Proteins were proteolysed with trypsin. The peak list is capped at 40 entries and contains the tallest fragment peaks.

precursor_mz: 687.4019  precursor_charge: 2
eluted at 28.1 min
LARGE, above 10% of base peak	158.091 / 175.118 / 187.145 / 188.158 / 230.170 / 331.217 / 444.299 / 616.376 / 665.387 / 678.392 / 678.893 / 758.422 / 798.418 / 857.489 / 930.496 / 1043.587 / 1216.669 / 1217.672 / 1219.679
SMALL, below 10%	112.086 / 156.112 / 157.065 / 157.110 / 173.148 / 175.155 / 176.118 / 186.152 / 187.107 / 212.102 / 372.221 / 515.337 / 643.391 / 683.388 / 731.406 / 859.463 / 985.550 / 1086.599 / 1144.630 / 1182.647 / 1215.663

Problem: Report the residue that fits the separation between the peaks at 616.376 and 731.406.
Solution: Gap: 115.030 | Match: aspartate (D) | Residue mass: 115.027

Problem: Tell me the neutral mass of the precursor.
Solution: Mass (neutral) 1372.789 Da, computed as (m/z − 1.00728) × 2.

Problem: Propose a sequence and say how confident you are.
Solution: (tmt)-TIAQDVQTIR
How sure: 99%

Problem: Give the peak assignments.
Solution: 112.086: Imm-R-NH3; 158.091: y1-NH3; 175.118: y1; 230.170: whole tag; 331.217: b1; 372.221: y3-NH3; 444.299: b2; 515.337: b3; 616.376: y5; 643.391: b4; 678.392: precursor-H2O++; 678.893: precursor-NH3++; 731.406: y6; 758.422: b5; 857.489: b6; 859.463: y7; 930.496: y8; 985.550: b7; 1043.587: y9; 1086.599: b8; 1182.647: b9-NH3

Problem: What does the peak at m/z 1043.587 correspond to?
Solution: The ion observed at m/z 1043.587 is y9. It represents the last 9 residues (IAQDVQTIR), charge 1+.